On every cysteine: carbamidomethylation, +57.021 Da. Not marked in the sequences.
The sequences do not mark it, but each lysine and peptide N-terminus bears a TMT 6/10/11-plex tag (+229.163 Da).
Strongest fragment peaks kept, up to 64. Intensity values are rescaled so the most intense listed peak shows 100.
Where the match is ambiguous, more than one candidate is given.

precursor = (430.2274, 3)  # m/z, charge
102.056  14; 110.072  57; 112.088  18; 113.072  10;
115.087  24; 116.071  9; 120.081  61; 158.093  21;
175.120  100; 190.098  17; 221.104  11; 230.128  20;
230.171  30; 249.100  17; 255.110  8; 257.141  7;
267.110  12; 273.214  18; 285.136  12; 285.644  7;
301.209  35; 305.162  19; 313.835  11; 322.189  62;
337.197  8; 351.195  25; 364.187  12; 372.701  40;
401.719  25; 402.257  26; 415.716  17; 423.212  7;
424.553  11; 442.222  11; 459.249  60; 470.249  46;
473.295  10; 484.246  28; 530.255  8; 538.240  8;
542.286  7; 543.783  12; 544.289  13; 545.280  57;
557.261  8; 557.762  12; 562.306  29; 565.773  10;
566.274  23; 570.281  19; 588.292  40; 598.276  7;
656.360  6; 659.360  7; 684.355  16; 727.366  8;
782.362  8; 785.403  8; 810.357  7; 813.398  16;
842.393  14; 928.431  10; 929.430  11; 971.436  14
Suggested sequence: AEDREHFR, 0.99
Modified residues: only the fixed ones
Backbone bonds with an ion: 6 of 7
Taxon: Desulfitobacterium hafniense
Measured neutral mass: 1287.660 Da
Ion assignments: [(175.120, "y1"), (322.189, "y2"), (120.081, "Imm-F"), (459.249, "y3"), (110.072, "Imm-H"), (545.280, "b3"), (372.701, "y5^2"), (588.292, "y4"), (301.209, "b1"), (230.171, "cleaved tag"), (484.246, "b6^2"), (402.257, "a2"), (351.195, "b4^2"), (158.093, "y1-17"), (230.128, "y3^2"), (305.162, "y2-17"), (570.281, "y4-18"), (112.088, "Imm-R-17"), (273.214, "a1"), (249.100, "int. EH-18"), (415.716, "b5^2"), (684.355, "b4-17"), (813.398, "b5-17"), (102.056, "Imm-E"), (842.393, "y6-17"), (971.436, "y7-17"), (267.110, "int. EH"), (285.136, "int. HF"), (364.187, "y5-17^2"), (442.222, "y3-17"), (424.553, "precursor-17^3"), (727.366, "y5-17"), (538.240, "int. DREH"), (257.141, "int. HF-28"), (285.644, "y4-18^2"), (423.212, "int. REH")]

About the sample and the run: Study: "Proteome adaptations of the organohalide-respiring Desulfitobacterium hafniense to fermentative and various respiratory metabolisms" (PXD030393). Organism(s): Desulfitobacterium hafniense DCB-2. Sample details: strain: DCB-2; material: cells; extract: OFF-Gel peptide fraction; fraction: 05. Digestion was done with trypsin. Tandem mass spectra were obtained on Orbitrap Fusion Lumos by means of HCD fragmentation.